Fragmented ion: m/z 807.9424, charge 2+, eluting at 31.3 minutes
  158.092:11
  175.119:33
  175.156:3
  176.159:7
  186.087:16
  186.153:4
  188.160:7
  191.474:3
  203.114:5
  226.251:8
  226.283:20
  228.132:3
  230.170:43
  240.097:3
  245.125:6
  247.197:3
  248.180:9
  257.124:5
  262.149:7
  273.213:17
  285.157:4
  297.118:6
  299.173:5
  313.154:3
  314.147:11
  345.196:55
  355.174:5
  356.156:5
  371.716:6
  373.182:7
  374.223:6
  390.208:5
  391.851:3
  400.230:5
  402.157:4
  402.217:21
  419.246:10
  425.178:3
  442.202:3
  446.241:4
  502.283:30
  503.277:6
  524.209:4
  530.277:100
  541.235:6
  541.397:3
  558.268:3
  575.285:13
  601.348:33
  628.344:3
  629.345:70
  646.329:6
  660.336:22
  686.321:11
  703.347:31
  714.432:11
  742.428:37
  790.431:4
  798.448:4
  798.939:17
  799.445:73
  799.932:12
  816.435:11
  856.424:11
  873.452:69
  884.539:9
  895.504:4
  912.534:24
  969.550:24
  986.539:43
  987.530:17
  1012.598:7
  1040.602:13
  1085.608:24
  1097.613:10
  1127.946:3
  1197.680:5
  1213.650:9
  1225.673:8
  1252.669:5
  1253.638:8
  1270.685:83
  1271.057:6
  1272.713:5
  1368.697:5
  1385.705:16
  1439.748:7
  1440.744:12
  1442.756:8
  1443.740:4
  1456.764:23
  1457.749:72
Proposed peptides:
1. (tmt)-N(deam)GQVIGIGAGQQSR | very strong, 99%
Modified residues: a TMT 6/10/11-plex tag on the N-terminus and deamidation on N1; Elemental formula: C64[13C]4H116N21[15N]O23; Theoretical neutral mass: 1613.8688 Da; Matched intensity: 73%; Backbone bonds with an ion: 13 of 13; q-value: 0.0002; Protein: Bifunctional purine biosynthesis protein ATIC (ATIC, P31939); Protein positions: 438-451; Species: Homo sapiens; Observed mass: 1613.870 Da
Fragment ions: 530.277 b3, 1270.685 y13, 799.445 b6, 629.345 b4, 873.452 y9, 345.196 b1, 986.539 y10, 230.170 tag ion, 742.428 b5, 175.119 y1, 601.348 a4, 703.347 y7, 502.283 a3, 912.534 b7, 1085.608 y11, 969.550 b8, 402.217 b2, 798.939 prec-H2O^2, 186.087 int GQ, 1040.602 b9, 575.285 y5, 1440.744 b13, 816.435 y8, 158.092 y1-NH3, 856.424 y9-NH3, 714.432 a5, 314.147 int GQQ, 686.321 y7-NH3, 1097.613 b10, 884.539 a7, 1213.650 y12, 1225.673 b11, 1012.598 a9, 262.149 y2, 373.182 y3-NH3, 374.223 a2, 646.329 y6, 245.125 y2-NH3, 390.208 y3, 1197.680 a11, 257.124 int QQ, 1252.669 y13-H2O, 299.173 int GIGA, 285.157 int GQV, 895.504 b7-NH3, 558.268 y5-NH3, 228.132 int QV

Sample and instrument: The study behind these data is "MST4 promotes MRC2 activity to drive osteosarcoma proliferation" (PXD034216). Biological source: Homo sapiens. Conditions of this sample: strain: SaOS-2; material: osteosarcoma cells; tmt mix: MST4 overexpression and empty vector control, three replicates each. Enzymatic digestion was performed using trypsin. Instrument and fragmentation method: Orbitrap Fusion, HCD.